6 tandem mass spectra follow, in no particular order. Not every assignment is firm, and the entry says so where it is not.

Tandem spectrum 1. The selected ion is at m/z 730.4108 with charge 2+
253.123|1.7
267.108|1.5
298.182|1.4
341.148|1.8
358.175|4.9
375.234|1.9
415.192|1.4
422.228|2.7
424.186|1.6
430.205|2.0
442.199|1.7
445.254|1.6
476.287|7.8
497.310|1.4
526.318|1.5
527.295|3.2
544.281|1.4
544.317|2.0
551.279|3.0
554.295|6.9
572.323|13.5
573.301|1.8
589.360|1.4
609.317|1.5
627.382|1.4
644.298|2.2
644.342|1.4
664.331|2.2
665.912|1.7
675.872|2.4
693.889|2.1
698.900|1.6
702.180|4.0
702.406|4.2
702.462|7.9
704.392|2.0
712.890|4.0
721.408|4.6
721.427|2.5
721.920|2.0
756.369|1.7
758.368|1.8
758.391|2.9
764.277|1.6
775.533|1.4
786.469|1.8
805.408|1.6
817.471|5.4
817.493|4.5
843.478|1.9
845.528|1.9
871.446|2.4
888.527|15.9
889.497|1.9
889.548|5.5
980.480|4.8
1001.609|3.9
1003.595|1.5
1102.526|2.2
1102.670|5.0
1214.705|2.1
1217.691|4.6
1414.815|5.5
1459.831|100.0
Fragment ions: 375.234 (y3 +SIR) | 476.287 (y4 +T) | 589.360 (y5 +I) | 702.462 (y6 +I) | 817.471 (y7 +D) | 888.527 (y8 +A) | 1001.609 (y9 +I) | 1102.670 (y10 +T) | 1217.691 (y11 +D) | 358.175 (b3 +(+57.02)-GKD) | 758.368 (b7) | 871.446 (b8 +I) | 341.148 (b3-NH3) | 442.199 (b4-NH3) | 554.295 (b5-H2O) | 721.408 (precursor-H2O²⁺) | 1459.831 (precursor)
Top hit: (+57.02)-GKDTIADIITSIR 55%; alternatively GK(+57.02)DTIADIITSIR 15%
The site of the modification is ambiguous.
Precursor neutral mass: 1458.807 Da

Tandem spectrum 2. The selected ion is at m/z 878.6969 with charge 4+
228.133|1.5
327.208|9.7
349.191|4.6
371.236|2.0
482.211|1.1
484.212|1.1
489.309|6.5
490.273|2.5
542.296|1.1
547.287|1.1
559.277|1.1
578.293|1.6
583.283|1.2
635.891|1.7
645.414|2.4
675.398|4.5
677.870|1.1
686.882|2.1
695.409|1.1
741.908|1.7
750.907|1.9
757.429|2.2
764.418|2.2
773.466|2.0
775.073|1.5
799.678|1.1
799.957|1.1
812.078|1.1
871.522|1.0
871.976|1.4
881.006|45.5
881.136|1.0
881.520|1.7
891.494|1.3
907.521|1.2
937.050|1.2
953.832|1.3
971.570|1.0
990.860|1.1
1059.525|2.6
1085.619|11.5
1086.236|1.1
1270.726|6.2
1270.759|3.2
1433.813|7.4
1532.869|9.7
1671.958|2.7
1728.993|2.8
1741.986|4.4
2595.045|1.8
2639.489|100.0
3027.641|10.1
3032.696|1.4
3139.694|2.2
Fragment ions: no ion series assigned
Top hit: unknown
Precursor neutral mass: 3510.758 Da

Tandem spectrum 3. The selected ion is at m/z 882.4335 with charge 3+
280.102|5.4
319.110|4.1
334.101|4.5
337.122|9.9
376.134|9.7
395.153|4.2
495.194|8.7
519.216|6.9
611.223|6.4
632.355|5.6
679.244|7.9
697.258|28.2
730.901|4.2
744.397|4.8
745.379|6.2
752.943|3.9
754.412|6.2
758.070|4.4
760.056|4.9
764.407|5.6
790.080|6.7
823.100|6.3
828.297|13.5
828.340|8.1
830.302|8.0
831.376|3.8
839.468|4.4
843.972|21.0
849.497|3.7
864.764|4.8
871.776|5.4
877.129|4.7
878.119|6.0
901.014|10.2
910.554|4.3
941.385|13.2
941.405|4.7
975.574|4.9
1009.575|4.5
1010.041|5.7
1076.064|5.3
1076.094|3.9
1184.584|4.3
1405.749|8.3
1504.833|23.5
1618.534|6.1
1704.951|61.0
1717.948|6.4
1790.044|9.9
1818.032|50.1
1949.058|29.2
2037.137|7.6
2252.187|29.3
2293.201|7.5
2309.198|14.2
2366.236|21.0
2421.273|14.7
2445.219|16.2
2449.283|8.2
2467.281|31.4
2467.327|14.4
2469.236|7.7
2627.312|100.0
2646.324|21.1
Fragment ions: 280.102 (y2 +TC(+57.02)) | 337.122 (y3 +G) | 495.194 (y5 +TG) | 697.258 (y7 +SD) | 828.297 (y8 +M) | 941.385 (y9 +I) | 2445.219 (y23) | 1405.749 (b13) | 1504.833 (b14 +V) | 1704.951 (b16 +SL) | 1818.032 (b17 +I) | 1949.058 (b18 +M) | 1076.064 (b20²⁺ +SD) | 2252.187 (b21 +T) | 2309.198 (b22 +G) | 2366.236 (b23 +G) | 2467.281 (b24 +T) | 319.110 (y3-H2O) | 376.134 (y4-H2O) | 679.244 (y7-H2O) | 744.397 (b14-NH3²⁺) | 843.972 (b16-H2O²⁺) | 901.014 (b17-NH3²⁺) | 1010.041 (b19-NH3²⁺) | 2449.283 (b24-H2O)
Top hit: TVDKSTGKPTLYNVSLIMSDTGGTC(+57.02) 90%
Formula: C111H185N29O41S2
Theoretical neutral mass: 2644.2724 Da
Bonds covered: 11 of 24
Precursor neutral mass: 2644.279 Da

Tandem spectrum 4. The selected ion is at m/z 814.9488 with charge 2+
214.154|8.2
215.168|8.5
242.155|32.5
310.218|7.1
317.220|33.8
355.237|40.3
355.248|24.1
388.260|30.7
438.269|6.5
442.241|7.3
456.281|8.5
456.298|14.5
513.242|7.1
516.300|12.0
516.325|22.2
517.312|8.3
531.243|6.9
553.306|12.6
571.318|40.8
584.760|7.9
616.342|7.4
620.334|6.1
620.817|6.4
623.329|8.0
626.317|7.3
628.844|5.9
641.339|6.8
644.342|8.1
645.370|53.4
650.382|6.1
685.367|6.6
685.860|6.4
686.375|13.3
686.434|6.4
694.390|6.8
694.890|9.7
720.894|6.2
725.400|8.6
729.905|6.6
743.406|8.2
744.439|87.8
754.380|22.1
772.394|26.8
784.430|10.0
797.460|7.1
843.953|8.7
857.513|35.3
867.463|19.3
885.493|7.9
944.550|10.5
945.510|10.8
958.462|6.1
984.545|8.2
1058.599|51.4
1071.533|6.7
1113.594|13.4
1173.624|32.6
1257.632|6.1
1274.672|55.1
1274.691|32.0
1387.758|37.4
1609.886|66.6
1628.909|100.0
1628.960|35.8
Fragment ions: 317.220 (y3 +LGK) | 388.260 (y4 +A) | 516.325 (y5 +Q) | 645.370 (y6 +E) | 744.439 (y7 +V) | 857.513 (y8 +I) | 944.550 (y9 +S) | 1058.599 (y10 +N) | 1173.624 (y11 +D) | 1274.672 (y12 +T) | 1387.758 (y13 +L) | 694.390 (y13²⁺) | 729.905 (y14²⁺ +A) | 242.155 (b2 +(+57.02)-IA) | 355.237 (b3 +L) | 456.281 (b4 +T) | 571.318 (b5 +D) | 772.394 (b7 +NS) | 885.493 (b8 +I) | 984.545 (b9 +V) | 1113.594 (b10 +E) | 1257.632 (y12-NH3) | 628.844 (y12-H2O²⁺) | 685.367 (y13-H2O²⁺) | 685.860 (y13-NH3²⁺) | 720.894 (y14-H2O²⁺) | 438.269 (b4-H2O) | 553.306 (b5-H2O) | 754.380 (b7-H2O) | 867.463 (b8-H2O) | 214.154 (a2) | 1628.909 (precursor) | 694.890 (y13²⁺+i)
Top hit: (+57.02)-IALTDNSIVEQALGK 85%
Formula: C70H121N19O25
Theoretical neutral mass: 1627.8781 Da
Bonds covered: 12 of 14
Protein's organism: Arabidopsis thaliana
Precursor neutral mass: 1627.883 Da

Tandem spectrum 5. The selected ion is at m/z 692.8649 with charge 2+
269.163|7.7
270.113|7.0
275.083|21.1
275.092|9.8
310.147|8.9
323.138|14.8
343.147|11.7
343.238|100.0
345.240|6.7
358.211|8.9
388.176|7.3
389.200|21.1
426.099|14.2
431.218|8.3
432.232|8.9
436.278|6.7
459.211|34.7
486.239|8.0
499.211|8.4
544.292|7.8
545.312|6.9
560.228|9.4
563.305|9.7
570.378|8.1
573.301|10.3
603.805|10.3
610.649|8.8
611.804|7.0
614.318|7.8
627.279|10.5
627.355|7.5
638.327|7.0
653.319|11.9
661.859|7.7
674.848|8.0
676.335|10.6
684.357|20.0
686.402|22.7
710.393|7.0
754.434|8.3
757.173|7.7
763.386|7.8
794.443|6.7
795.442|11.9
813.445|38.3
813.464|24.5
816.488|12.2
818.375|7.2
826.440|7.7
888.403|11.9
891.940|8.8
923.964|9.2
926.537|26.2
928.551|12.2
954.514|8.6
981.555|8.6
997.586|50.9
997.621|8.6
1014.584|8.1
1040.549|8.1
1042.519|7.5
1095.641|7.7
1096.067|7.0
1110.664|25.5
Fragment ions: 343.238 (y3 +PVK) | 570.378 (y6 +AGV) | 813.445 (y8 +QD) | 926.537 (y9 +L) | 997.586 (y10 +A) | 1110.664 (y11 +L) | 275.083 (b3 +GGC(+57.02)) | 388.176 (b4 +L) | 459.211 (b5 +A) | 1042.519 (b11) | 795.442 (y8-H2O) | 684.357 (precursor-NH3²⁺)
Top hit: GGC(+57.02)LALQDAGVPVK 85%
Formula: C59H101N17O19S
Theoretical neutral mass: 1383.7180 Da
Bonds covered: 6 of 13
Precursor neutral mass: 1383.715 Da

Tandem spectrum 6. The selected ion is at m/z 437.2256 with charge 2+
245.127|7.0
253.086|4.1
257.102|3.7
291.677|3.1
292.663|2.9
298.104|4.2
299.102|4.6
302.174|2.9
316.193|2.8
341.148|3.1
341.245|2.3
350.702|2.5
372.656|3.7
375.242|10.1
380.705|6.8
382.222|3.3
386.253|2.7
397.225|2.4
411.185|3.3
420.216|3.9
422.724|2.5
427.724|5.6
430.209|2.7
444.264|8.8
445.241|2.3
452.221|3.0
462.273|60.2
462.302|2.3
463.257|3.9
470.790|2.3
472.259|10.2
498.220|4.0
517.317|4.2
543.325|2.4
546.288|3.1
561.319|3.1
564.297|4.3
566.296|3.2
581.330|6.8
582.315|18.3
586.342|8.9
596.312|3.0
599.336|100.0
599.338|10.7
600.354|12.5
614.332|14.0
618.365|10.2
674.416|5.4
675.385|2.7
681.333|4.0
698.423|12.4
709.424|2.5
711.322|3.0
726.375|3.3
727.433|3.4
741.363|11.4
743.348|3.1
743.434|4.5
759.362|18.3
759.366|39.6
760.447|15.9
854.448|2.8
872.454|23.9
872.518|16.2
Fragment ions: 375.242 (y3 +ISR) | 462.273 (y4 +S) | 599.336 (y5 +H) | 759.362 (y6 +C(+57.02)) | 411.185 (b3 +LC(+57.02)H) | 498.220 (b4 +S) | 245.127 (y2-NH3) | 444.264 (y4-H2O) | 445.241 (y4-NH3) | 581.330 (y5-H2O) | 582.315 (y5-NH3) | 741.363 (y6-H2O) | 427.724 (precursor-H2O²⁺) | 872.454 (precursor)
Top hit: LC(+57.02)HSISR at M+1 95%
Formula: C35H61N13O11S
Theoretical neutral mass: 871.4334 Da
Bonds covered: 4 of 6
Precursor neutral mass: 872.437 Da (M+1 peak)

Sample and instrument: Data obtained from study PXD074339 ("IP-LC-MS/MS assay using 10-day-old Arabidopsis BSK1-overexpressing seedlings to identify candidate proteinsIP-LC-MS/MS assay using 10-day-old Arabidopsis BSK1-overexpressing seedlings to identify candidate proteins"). Sample origin: Arabidopsis thaliana. The sample: material: seedlings; time: 10 days; extract: anti-GFP immunoprecipitation. Digestion was done with trypsin. How were the spectra acquired? On timsTOF Pro, using CID.